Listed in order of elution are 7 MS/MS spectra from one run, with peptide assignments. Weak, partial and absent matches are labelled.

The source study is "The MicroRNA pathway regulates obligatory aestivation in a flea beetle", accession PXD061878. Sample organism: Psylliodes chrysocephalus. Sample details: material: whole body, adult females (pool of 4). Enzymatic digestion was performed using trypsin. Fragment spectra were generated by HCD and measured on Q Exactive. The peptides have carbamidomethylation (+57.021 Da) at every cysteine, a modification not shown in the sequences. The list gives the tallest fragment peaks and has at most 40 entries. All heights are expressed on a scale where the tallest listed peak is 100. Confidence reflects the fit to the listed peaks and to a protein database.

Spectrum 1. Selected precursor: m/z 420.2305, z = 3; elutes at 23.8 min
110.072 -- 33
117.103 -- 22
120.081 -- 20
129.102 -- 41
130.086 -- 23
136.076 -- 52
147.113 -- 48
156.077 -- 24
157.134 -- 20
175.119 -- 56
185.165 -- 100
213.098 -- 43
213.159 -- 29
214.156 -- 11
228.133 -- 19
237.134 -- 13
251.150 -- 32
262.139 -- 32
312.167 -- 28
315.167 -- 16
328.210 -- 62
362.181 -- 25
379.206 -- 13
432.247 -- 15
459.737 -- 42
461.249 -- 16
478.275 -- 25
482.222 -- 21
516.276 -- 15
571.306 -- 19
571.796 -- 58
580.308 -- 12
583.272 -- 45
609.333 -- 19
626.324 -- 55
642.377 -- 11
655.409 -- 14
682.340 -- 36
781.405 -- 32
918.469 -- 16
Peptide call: VQLHVVTGYDK
ID confidence: high
Runners-up: none found
Marked peaks:
147.113 → y_1 +K
262.139 → y_2 +D
482.222 → y_4 +GY
583.272 → y_5 +T
682.340 → y_6 +V
781.405 → y_7 +V
918.469 → y_8 +H
459.737 → y_8++
516.276 → y_9++ +L
580.308 → y_10++ +Q
228.133 → b_2 +VQ
478.275 → b_4 +LH
129.102 → y_1-H2O
130.086 → y_1-NH3
571.306 → y_10-H2O++
571.796 → y_10-NH3++
461.249 → b_4-NH3
237.134 → internal-HV
251.150 → internal-LH
379.206 → internal-QLH
110.072 → immonium H
136.076 → immonium Y

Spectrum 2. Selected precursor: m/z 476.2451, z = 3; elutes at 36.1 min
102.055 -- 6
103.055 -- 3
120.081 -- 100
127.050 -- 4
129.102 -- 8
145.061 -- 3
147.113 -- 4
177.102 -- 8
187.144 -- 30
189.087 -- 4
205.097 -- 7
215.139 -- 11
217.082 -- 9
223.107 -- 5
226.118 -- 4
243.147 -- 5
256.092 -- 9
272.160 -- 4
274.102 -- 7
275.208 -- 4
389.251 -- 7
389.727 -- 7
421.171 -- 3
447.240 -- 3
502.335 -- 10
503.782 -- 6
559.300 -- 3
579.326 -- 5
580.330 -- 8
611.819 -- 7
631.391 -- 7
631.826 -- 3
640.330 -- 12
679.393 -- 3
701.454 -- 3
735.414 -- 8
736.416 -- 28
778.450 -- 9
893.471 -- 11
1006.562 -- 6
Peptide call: FGSELDFEINKK
ID confidence: medium
Runners-up: none found
Marked peaks:
147.113 → y_1 +K
275.208 → y_2 +K
389.251 → y_3 +N
502.335 → y_4 +I
778.450 → y_6 +FE
389.727 → y_6++
893.471 → y_7 +D
447.240 → y_7++
1006.562 → y_8 +L
503.782 → y_8++
611.819 → y_10++ +SE
640.330 → y_11++ +G
205.097 → b_2 +FG
421.171 → b_4 +SE
129.102 → y_1-H2O
559.300 → y_9-H2O++
177.102 → a_2
127.050 → internal-GS-H2O
145.061 → internal-GS
189.087 → internal-SE-CO
217.082 → internal-SE
243.147 → internal-NK
256.092 → internal-GSE-H2O
274.102 → internal-GSE
102.055 → immonium E
120.081 → immonium F

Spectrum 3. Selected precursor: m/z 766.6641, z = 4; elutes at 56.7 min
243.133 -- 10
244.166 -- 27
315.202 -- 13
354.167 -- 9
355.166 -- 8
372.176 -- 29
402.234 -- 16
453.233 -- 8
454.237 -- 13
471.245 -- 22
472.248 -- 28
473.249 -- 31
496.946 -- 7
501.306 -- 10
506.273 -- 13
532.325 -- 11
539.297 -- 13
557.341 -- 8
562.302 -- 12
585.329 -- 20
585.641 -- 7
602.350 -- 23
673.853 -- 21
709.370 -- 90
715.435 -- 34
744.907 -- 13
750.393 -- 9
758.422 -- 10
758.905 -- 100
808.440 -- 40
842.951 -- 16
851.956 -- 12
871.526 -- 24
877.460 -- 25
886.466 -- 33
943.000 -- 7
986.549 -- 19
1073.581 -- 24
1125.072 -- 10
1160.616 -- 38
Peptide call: RYVLPHTHDLNAVVSSLSSDGVLTVSAPK at M+1
ID confidence: high
Runners-up: none found
Marked peaks:
244.166 → y_2 +PK
315.202 → y_3 +A
402.234 → y_4 +S
501.306 → y_5 +V
602.350 → y_6 +T
715.435 → y_7 +L
871.526 → y_9 +GV
986.549 → y_10 +D
1073.581 → y_11 +S
1160.616 → y_12 +S
532.325 → b_4
673.853 → b_11++
709.370 → b_12++ +A
473.249 → b_12+++
758.905 → b_13++ +V
506.273 → b_13+++
808.440 → b_14++ +V
539.297 → b_14+++
851.956 → b_15++ +S
1125.072 → b_21++
585.329 → y_6-NH3
842.951 → b_15-H2O++
886.466 → b_16-H2O++
943.000 → b_17-H2O++

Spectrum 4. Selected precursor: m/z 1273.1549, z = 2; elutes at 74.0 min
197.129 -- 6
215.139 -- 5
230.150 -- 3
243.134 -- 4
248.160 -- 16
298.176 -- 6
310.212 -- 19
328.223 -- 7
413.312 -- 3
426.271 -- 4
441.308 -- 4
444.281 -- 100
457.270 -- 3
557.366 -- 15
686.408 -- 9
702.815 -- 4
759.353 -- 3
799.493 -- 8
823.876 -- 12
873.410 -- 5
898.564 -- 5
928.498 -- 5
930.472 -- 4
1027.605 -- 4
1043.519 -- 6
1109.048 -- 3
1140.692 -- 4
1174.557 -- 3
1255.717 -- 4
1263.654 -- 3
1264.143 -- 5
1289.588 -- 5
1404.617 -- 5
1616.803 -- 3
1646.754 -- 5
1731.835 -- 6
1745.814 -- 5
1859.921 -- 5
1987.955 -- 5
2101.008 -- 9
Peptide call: ITIIEDKDDMDDLEVLEIPVTK at M+1
ID confidence: high
Runners-up: none found
Marked peaks:
248.160 → y_2 +TK
444.281 → y_4 +PV
557.366 → y_5 +I
686.408 → y_6 +E
799.493 → y_7 +L
898.564 → y_8 +V
1027.605 → y_9 +E
1140.692 → y_10 +L
1255.717 → y_11 +D
1616.803 → y_14 +DMD
1731.835 → y_15 +D
1859.921 → y_16 +K
930.472 → y_16++
1109.048 → y_19++ +IED
215.139 → b_2 +IT
328.223 → b_3 +I
441.308 → b_4 +I
928.498 → b_8
1043.519 → b_9 +D
1174.557 → b_10 +M
1289.588 → b_11 +D
1404.617 → b_12 +D
702.815 → b_12++
759.353 → b_13++ +L
1646.754 → b_14 +E
823.876 → b_14++
1745.814 → b_15 +V
873.410 → b_15++
1987.955 → b_17 +LE
2101.008 → b_18 +I
230.150 → y_2-H2O
426.271 → y_4-H2O
197.129 → b_2-H2O
310.212 → b_3-H2O
413.312 → a_4
1263.654 → parent-H2O++
1264.143 → parent-NH3++
243.134 → internal-IE
298.176 → internal-PVT

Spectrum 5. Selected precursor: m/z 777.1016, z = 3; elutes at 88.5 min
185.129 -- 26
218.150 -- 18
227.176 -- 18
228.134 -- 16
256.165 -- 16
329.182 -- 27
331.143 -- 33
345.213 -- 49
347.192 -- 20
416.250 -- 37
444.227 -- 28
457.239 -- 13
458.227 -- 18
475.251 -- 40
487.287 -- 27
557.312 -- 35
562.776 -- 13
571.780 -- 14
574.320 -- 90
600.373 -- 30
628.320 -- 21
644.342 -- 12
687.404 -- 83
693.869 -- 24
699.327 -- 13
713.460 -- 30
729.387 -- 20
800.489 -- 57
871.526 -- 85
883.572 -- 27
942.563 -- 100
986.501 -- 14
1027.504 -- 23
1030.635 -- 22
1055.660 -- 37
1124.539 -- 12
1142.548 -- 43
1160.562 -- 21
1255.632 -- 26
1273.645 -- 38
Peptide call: IGCLLSGGLDSSLIAALLVQEAK at M+1
ID confidence: high
Runners-up: none found
Marked peaks:
218.150 → y_2 +AK
347.192 → y_3 +E
475.251 → y_4 +Q
574.320 → y_5 +V
687.404 → y_6 +L
800.489 → y_7 +L
871.526 → y_8 +A
942.563 → y_9 +A
331.143 → b_3 +IGC
444.227 → b_4 +L
557.312 → b_5 +L
644.342 → b_6 +S
986.501 → b_10
1160.562 → b_12 +SS
1273.645 → b_13 +L
329.182 → y_3-H2O
457.239 → y_4-H2O
458.227 → y_4-NH3
1142.548 → b_12-H2O
1255.632 → b_13-H2O
185.129 → internal-IA
227.176 → internal-LL
228.134 → internal-VQ
256.165 → internal-IAA

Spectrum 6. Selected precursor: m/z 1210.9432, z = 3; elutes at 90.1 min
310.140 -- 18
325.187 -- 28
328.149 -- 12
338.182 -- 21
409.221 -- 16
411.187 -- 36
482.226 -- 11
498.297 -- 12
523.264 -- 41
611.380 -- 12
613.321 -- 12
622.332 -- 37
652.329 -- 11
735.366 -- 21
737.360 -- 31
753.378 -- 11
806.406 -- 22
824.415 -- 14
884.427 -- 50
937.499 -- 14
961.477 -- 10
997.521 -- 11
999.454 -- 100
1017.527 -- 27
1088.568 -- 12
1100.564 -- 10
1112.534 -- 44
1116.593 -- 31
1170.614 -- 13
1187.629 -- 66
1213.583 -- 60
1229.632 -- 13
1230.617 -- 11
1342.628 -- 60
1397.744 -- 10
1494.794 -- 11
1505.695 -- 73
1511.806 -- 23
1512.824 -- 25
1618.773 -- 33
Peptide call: ILVDGLYNEVAPLNPTETALYETIDFDVNAYR at M+2
ID confidence: high
Runners-up: none found
Marked peaks:
338.182 → y_2 +YR
409.221 → y_3 +A
523.264 → y_4 +N
622.332 → y_5 +V
737.360 → y_6 +D
884.427 → y_7 +F
999.454 → y_8 +D
1112.534 → y_9 +I
1213.583 → y_10 +T
1342.628 → y_11 +E
1505.695 → y_12 +Y
1618.773 → y_13 +L
498.297 → b_5
611.380 → b_6 +L
1017.527 → b_9 +YNE
1116.593 → b_10 +V
1187.629 → b_11 +A
1511.806 → b_14 +PLN
1170.614 → b_11-NH3
1494.794 → b_14-NH3
310.140 → internal-PTE-H2O
325.187 → internal-PLN
328.149 → internal-PTE
613.321 → internal-PTETAL
652.329 → internal-PLNPTE

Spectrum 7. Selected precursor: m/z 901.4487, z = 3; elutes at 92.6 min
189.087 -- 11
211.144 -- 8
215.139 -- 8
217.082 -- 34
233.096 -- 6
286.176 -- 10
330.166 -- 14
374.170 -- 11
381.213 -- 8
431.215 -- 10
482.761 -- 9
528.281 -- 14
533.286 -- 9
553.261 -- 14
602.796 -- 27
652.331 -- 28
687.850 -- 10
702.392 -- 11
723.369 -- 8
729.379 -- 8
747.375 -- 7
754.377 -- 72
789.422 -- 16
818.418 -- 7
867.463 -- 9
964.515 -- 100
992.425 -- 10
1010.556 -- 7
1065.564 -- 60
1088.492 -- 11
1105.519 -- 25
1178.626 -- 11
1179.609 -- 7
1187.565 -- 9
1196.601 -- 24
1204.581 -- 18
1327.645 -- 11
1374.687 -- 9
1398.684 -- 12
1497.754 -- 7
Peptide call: SELTGNFENLVVAMMTPLPEFYAK at M+1
ID confidence: high
Runners-up: none found
Marked peaks:
381.213 → y_3 +YAK
528.281 → y_4 +F
754.377 → y_6 +PE
867.463 → y_7 +L
964.515 → y_8 +P
482.761 → y_8++
1065.564 → y_9 +T
533.286 → y_9++
1196.601 → y_10 +M
1327.645 → y_11 +M
1398.684 → y_12 +A
1497.754 → y_13 +V
217.082 → b_2 +SE
330.166 → b_3 +L
431.215 → b_4 +T
992.425 → b_9
1105.519 → b_10 +L
1204.581 → b_11 +V
1374.687 → b_13 +VA
1088.492 → b_10-NH3
1187.565 → b_11-NH3
189.087 → a_2
211.144 → internal-PL
215.139 → internal-LT
233.096 → internal-MT
374.170 → internal-PEF
747.375 → internal-PLPEFY